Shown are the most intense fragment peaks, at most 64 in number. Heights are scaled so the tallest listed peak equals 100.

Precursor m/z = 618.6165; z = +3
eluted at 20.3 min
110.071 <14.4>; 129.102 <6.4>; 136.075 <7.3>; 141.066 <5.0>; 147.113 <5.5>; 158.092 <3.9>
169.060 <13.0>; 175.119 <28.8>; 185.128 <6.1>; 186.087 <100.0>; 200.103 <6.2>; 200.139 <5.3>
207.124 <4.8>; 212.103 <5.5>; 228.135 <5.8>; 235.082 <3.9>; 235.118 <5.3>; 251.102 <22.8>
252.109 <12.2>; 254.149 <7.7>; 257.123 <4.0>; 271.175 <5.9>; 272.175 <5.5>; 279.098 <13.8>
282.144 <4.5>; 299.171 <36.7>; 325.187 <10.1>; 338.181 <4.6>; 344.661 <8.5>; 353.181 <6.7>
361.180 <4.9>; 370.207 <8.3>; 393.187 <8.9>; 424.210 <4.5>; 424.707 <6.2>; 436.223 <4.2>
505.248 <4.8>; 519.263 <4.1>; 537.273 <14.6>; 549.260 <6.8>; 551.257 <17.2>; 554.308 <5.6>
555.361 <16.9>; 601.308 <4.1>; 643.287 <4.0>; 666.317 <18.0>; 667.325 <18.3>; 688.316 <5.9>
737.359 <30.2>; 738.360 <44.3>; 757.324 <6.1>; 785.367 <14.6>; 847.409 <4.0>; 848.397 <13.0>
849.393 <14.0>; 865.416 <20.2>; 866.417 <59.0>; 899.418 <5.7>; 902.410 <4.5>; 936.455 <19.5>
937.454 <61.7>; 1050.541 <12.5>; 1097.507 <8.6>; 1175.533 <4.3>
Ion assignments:
ion	m/z
y1	175.12
a2	251.10
y4	551.26
y6	785.37
H immonium	110.07
b2	279.10
y6++	393.19
y9	1097.51
y5++	344.66
Y immonium	136.08
y9++	549.26
b6	757.32
y5	688.32
y7	899.42
y3	361.18
b5	643.29
y1-NH3	158.09
Proposed peptides:
* DYLNHNPTNPHW(kyn)ADR (90%)
Molecular formula: C80H112N26O26
Theoretical neutral mass: 1852.8241 Da
Explained intensity: 21%

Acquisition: The proteins were cleaved with trypsin. These are HCD spectra acquired on Q Exactive.